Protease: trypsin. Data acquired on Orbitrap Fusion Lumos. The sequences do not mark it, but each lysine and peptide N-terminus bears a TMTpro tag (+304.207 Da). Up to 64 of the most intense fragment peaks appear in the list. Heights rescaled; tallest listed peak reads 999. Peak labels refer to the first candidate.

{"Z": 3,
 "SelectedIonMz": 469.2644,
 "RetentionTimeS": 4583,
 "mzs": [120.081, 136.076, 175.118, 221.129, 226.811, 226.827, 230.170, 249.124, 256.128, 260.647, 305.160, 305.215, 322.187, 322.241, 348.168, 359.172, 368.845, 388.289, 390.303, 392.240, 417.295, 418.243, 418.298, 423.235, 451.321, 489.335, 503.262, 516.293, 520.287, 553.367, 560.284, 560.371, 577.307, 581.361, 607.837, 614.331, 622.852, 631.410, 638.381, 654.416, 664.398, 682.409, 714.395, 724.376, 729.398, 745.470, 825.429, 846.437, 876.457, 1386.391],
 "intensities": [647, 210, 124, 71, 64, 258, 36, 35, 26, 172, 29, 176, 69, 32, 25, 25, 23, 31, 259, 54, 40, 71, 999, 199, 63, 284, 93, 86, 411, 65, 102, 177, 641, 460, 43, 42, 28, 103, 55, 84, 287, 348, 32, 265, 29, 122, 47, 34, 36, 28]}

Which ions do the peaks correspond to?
{"y1 +R": 175.118, "y2 +F": 322.187, "y3 +T": 423.235, "y4 +P": 520.287, "y4++": 260.647, "y5 +G": 577.307, "y6 +F": 724.376, "y7 +T": 825.429, "b1 +I": 418.298, "b2 +Y": 581.361, "b3 +T": 682.409, "y2-NH3": 305.160, "y4-NH3": 503.262, "y5-NH3": 560.284, "b3-H2O": 664.398, "a1": 390.303, "a2": 553.367, "a3": 654.416, "internal TF-CO": 221.129, "internal TF": 249.124, "internal GPT": 256.128, "imm(F)": 120.081, "imm(Y)": 136.076, "intact tag": 305.215}

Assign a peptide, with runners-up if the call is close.
IYTFGPTFR
ID confidence: very strong

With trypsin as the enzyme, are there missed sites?
None present.

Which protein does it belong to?
Asparagine--tRNA ligase (asnS, Q6MP15), residues 274 to 282.

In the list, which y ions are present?
y1, y2, y3, y4, y5, y6 and y7.

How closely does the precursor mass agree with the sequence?
Error -0.9 ppm vs. calculated m/z 469.2648.